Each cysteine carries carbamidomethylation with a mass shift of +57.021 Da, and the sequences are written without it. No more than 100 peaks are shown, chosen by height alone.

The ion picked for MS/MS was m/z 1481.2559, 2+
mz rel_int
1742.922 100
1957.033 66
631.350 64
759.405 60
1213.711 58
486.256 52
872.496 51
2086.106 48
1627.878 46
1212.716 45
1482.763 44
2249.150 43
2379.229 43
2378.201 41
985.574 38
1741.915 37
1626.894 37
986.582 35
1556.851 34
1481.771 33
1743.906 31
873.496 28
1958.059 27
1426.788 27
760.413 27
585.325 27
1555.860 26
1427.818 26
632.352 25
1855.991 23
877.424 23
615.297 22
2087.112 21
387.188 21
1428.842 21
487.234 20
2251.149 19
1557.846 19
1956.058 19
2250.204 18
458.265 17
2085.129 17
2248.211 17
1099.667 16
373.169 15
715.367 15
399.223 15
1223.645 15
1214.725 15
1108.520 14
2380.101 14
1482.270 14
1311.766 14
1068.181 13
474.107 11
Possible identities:
1) VSDALVEYETLDAEDVNILLQGGQLTR 99%
Modifications: none | Calculated mass: 2960.4979 Da | Share of listed intensity explained: 50% | Bond coverage: 15 of 26 | Protein: ATP-dependent zinc metalloprotease FtsH (ftsH, Q1D491) | Location: 575-601 | Order not fixed by the main ion series: V1-A4, E7-Y8, T10-L11, N17-I18, G22-R27
Ion assignments: 631.350 [y6]; 759.405 [y7]; 1213.711 [y11 M+1]; 486.256 [b5]; 872.496 [y8]; 1212.716 [y11]; 985.574 [y9]; 1741.915 [y16]; 1626.894 [y15]; 986.582 [y9 M+1]; 1556.851 [y14 M+1]; 873.496 [y8 M+1]; 1426.788 [y13]; 760.413 [y7 M+1]; 585.325 [b6]; 1555.860 [y14]; 632.352 [y6 M+1]; 877.424 [b8]; 387.188 [int SDAL]; 1557.846 [y14 M+2]; 1956.058 [y18]; 458.265 [a5]; 373.169 [b4]; 399.223 [int DALV]; 1214.725 [y11 M+2]; 1311.766 [y12]

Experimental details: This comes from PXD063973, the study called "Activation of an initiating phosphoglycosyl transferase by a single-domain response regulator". The analysed material came from Myxococcus xanthus DK 1622. The proteins had been digested by trypsin. Spectra from Orbitrap Exploris 480, fragmentation method HCD.